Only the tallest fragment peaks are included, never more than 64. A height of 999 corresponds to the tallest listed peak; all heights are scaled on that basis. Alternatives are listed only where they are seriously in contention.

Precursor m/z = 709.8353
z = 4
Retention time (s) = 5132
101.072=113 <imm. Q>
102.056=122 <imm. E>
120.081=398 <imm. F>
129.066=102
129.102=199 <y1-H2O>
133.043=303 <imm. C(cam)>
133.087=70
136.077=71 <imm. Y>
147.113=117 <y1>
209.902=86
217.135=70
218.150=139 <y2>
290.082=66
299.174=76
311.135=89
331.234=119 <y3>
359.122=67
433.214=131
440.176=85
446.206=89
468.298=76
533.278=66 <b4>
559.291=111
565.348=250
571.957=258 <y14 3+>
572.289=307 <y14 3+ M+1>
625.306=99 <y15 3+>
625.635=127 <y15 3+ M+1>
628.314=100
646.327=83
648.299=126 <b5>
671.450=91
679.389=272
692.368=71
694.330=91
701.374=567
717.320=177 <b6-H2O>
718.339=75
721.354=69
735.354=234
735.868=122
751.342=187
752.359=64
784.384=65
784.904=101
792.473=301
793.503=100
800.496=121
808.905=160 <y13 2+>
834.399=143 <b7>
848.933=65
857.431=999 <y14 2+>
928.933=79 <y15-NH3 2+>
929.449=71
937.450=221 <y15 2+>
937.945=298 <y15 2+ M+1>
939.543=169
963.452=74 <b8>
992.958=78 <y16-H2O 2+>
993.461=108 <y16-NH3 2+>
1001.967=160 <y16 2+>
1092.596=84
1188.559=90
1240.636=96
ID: [Acetyl]-AKQYDSVEC[Carbamidomethyl]PFC[Carbamidomethyl]DEVSKYEKLAK, probability 90%
Modifications: acetylation on the N-terminus, carbamidomethylation on C9 and carbamidomethylation on C12; Explained intensity: 52%; Cleavages seen: 9 of 22; Protein match: Cyclin-dependent kinase 9 (CDK9, P50750); Protein positions: 2-24; Protein's organism: Homo sapiens; Residues whose order the peaks leave open: A1-Y4, S6-V7, F11-K20

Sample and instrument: Derived from Homo sapiens. Experimental condition: material: cultured breast cancer cells. Enzyme: trypsin. The data were collected using HCD fragmentation.